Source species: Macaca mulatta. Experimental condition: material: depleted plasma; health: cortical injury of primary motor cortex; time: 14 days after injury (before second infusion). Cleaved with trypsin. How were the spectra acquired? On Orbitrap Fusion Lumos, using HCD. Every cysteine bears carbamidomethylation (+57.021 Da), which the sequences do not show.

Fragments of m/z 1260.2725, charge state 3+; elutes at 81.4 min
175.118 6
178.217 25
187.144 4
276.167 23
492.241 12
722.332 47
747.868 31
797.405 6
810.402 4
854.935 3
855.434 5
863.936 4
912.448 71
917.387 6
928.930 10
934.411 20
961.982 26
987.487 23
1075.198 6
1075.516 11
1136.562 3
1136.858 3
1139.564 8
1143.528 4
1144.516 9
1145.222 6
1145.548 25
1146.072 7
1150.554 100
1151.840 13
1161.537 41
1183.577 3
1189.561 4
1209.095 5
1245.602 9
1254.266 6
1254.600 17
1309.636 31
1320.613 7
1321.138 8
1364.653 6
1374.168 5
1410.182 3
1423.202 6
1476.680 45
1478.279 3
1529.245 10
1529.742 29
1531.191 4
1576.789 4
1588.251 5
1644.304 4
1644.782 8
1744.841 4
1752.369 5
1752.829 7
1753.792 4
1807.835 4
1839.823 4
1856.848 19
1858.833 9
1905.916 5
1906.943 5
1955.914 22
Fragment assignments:
ion	m/z
y1 +R	175.118
y2 +T	276.167
y4 +SE	492.241
y6 +TE	722.332
y8 +PD	934.411
y10 +QV	1161.537
y13 +LSD	1476.680
y17	1856.848
y17²⁺	928.930
y18 +V	1955.914
y24²⁺	1320.613
y31³⁺	1150.554
b10	1139.564
b15²⁺	854.935
b16²⁺ +D	912.448
b17²⁺ +V	961.982
b24²⁺	1309.636
b26²⁺ +QV	1423.202
b28²⁺ +PD	1529.245
y8-NH3	917.387
y10-H2O	1143.528
y10-NH3	1144.516
y17-NH3	1839.823
b17-NH3	1905.916
b25-H2O²⁺	1364.653
a2	187.144
parent-H2O³⁺	1254.266
parent-NH3³⁺	1254.600
b15²⁺ isotope	855.434
b28²⁺ isotope	1529.742
Best match: TLDPERLGQEGVQREDVPPADLSDQVPDTESETR, probability 90%
Mods: none
Theoretical neutral mass: 3777.7929 Da
Error: +0.7 ppm
Explained intensity: 69%
Bond coverage: 12 of 33
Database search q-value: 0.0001
Measured neutral mass: 3777.796 Da
Stretches of unproven order: T1-D3, P4-E10, G11-E15, P18-D21, L22-D24, Q25-V26, P27-D28, T29-E30, S31-E32